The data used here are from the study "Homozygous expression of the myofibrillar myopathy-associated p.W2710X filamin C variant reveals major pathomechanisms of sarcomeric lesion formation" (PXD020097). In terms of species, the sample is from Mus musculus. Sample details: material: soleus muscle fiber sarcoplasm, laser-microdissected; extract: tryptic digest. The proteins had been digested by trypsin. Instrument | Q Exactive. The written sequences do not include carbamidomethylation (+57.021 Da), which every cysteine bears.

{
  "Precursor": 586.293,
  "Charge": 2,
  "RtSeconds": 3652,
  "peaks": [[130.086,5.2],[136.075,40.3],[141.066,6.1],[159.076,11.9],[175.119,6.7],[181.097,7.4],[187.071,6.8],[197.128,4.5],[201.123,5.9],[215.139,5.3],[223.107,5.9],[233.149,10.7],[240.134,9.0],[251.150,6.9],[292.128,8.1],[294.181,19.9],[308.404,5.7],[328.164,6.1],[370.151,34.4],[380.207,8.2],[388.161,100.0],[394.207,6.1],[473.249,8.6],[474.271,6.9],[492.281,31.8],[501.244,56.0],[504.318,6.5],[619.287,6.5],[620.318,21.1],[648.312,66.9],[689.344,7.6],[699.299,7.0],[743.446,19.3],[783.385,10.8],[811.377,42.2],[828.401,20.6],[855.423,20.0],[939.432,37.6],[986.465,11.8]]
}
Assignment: SYHIFYQIT
P(correct): 0.99
Mods: none; Share of listed intensity explained: 65%; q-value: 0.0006; Residues the ladder does not order: S1-H3, I8-T9
Assignments:
m/z 136.075: immonium Y
m/z 215.139: y2-H2O
m/z 223.107: a2
m/z 233.149: y2
m/z 251.150: internal-HI
m/z 292.128: internal-YQ
m/z 370.151: b3-H2O
m/z 388.161: b3
m/z 473.249: a4
m/z 501.244: b4
m/z 620.318: a5
m/z 648.312: b5
m/z 783.385: a6
m/z 811.377: b6
m/z 939.432: b7